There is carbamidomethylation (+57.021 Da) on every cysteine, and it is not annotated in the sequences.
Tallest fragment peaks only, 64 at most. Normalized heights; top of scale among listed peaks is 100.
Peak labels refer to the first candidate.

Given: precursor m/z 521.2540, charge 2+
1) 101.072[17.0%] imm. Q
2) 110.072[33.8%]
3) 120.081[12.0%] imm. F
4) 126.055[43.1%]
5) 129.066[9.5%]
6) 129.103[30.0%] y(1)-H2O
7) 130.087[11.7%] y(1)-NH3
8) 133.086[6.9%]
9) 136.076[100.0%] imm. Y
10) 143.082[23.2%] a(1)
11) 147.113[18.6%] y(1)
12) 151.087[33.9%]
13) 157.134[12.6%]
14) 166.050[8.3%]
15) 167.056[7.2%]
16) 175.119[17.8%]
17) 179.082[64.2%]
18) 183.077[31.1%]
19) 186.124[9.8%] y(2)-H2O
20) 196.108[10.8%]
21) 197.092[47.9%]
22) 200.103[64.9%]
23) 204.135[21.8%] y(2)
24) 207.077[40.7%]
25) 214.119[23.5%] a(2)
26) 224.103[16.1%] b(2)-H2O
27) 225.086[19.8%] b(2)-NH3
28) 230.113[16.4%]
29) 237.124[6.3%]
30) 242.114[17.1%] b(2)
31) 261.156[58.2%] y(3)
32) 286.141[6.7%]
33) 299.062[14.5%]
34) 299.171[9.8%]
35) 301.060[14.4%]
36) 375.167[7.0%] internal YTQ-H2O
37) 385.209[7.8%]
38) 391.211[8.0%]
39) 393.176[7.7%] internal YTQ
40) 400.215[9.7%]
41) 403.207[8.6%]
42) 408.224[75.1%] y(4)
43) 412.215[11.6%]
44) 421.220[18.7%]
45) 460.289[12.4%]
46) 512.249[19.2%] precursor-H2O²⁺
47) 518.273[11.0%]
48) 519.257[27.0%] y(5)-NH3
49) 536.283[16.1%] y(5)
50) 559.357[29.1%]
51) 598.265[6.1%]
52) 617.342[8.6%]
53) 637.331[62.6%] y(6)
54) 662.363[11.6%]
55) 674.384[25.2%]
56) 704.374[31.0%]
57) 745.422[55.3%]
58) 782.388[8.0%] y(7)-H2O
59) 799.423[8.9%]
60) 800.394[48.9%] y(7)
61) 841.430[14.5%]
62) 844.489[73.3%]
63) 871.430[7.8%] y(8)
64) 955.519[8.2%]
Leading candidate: [Acetyl]-QAYTQFGGK, probability 85%
Modifications: acetylation on the N-terminus
Backbone bonds with an ion: 8 of 8
Protein: Proteasome subunit alpha type-4 (PSMA4, P25789)
Protein positions: 119-127
Measured neutral mass: 1040.493 Da
Stretches of unproven order: none

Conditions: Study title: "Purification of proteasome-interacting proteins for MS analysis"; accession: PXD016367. In terms of species, the sample is from Homo sapiens. Formaldehyde cross-linking, lysis with bortezomib, anti-FLAG agarose pull-down, 3xFLAG peptide elution, decrosslinking in LDS buffer, short SDS-PAGE, in-gel trypsin digestion, LC-MS/MS on Q Exactive. Conditions of this sample: strain: HCT116; material: cells; genotype: PSMD6-EGFP-3xFLAG knock-in (homozygous); treatment: formaldehyde cross-linking 0.2%; extract: anti-FLAG pull-down, FLAG peptide elution. Cleaved with trypsin. Instrument used: Q Exactive. Fragmentation used: HCD.